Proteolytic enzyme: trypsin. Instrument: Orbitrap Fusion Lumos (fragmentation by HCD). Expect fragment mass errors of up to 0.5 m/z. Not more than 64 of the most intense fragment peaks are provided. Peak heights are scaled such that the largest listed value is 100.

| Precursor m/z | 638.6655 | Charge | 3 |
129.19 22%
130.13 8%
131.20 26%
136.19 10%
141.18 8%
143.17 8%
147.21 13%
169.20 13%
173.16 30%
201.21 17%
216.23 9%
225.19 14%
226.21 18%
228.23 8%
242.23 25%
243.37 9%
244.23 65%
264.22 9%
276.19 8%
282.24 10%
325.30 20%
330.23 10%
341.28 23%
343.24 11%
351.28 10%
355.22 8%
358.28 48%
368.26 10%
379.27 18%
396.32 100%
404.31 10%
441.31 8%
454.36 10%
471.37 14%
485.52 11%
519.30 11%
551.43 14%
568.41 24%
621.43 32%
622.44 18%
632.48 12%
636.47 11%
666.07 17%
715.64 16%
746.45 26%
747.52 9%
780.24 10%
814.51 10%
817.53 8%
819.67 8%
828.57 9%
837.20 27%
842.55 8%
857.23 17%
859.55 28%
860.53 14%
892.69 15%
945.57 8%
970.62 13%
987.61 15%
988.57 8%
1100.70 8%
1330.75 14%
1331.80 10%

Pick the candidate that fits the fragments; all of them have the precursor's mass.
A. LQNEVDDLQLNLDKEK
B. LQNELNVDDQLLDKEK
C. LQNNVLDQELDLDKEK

Answer: A

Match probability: 99%
Identified fragments: 147.21 y1; 276.19 y2; 404.31 y3; 519.30 y4; 632.48 y5; 746.45 y6; 859.55 y7; 987.61 y8; 330.23 y8+++; 1100.70 y9; 1330.75 y11; 666.07 y11++; 715.64 y12++; 780.24 y13++; 837.20 y14++; 242.23 b2; 814.51 b7; 129.19 y1-H2O; 842.55 y7-NH3; 970.62 y8-NH3; 225.19 b2-NH3; 747.52 y6 isotope; 860.53 y7 isotope; 988.57 y8 isotope; 1331.80 y11 isotope